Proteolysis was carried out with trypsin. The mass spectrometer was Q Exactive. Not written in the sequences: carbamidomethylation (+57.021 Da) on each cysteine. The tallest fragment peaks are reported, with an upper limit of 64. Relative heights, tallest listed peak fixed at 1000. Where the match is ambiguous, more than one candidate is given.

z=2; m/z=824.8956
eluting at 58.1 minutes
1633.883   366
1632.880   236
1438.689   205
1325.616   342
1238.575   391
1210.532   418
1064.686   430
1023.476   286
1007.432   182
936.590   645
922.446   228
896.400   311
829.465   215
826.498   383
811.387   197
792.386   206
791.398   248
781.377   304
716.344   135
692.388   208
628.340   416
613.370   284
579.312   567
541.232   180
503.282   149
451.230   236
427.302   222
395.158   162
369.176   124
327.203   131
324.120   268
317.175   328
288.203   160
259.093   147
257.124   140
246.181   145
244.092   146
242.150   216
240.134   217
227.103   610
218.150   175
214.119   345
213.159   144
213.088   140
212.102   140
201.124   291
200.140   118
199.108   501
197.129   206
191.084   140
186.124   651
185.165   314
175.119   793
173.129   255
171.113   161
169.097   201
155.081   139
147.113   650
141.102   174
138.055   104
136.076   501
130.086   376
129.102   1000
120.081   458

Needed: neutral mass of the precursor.
1647.777 Da, from (m/z − 1.00728) × 2.

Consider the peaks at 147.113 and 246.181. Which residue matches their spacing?
Spacing 99.068 -> valine (V), residue mass 99.068.

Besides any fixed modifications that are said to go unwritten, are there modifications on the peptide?
No, none to report.

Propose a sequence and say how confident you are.
IVPEWQDYDQEVK - secure, 99%

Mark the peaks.
y1-18 = 129.10, y1-17 = 130.09, imm Y = 136.08, y1 = 147.11, a2 = 185.17, b2 = 213.16, y2 = 246.18, y4 = 503.28, y6 = 781.38, y7 = 896.40, y8-17 = 1007.43, y9 = 1210.53

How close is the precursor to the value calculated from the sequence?
Expected m/z 824.8963; deviation -0.9 ppm.

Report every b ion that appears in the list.
b2.

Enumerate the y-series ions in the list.
y1, y2, y4, y6, y7 and y9.